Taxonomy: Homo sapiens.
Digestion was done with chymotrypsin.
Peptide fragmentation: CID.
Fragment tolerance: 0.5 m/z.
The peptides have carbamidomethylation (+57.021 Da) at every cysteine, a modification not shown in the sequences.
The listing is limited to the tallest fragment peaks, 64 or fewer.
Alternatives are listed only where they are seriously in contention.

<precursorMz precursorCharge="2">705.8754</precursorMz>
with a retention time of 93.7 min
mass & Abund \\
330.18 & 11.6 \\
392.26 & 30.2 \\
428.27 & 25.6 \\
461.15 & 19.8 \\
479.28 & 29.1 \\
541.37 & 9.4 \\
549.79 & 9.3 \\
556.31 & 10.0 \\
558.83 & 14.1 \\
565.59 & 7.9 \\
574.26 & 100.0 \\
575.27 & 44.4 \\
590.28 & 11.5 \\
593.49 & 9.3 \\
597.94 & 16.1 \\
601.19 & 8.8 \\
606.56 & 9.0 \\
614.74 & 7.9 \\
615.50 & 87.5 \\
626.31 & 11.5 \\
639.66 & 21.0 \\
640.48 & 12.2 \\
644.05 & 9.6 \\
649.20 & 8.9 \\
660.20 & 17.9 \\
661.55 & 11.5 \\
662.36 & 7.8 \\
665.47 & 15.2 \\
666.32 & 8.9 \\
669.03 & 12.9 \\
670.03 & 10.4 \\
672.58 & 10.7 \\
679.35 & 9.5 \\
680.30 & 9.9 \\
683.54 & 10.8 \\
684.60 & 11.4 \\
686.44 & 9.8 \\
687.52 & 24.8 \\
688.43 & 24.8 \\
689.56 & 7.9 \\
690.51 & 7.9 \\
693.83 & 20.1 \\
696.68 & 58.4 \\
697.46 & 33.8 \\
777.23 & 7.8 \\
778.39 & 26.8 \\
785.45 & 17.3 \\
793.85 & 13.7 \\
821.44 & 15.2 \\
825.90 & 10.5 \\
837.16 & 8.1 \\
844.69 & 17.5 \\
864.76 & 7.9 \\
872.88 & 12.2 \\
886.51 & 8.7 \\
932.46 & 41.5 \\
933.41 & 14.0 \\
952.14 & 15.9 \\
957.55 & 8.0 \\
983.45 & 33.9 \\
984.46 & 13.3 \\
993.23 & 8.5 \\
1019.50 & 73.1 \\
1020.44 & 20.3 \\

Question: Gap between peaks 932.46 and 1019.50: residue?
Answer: They sit 87.04 apart, and that matches serine (S) (residue mass 87.03).

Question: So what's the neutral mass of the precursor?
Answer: Neutral mass = 2 × (m/z − 1.00728) = 1409.736 Da.

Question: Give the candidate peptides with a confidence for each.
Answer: RVTAPPYFSPLY (prob. 0.99)

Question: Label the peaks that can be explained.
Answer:
615.50  b11^2+
1019.50  b9
696.68  p-H2O^2+
932.46  b8
983.45  y8
392.26  y3
479.28  y4
428.27  b4
1020.44  b9 13C
785.45  b7
933.41  b8 13C
984.46  y8 13C
626.31  y5
886.51  y7

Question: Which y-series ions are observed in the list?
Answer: y3, y4, y5, y7 and y8.

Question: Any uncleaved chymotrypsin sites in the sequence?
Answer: 3 skipped, after Y7, F8 and L11.

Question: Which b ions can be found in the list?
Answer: b4, b7, b8, b9 and b11.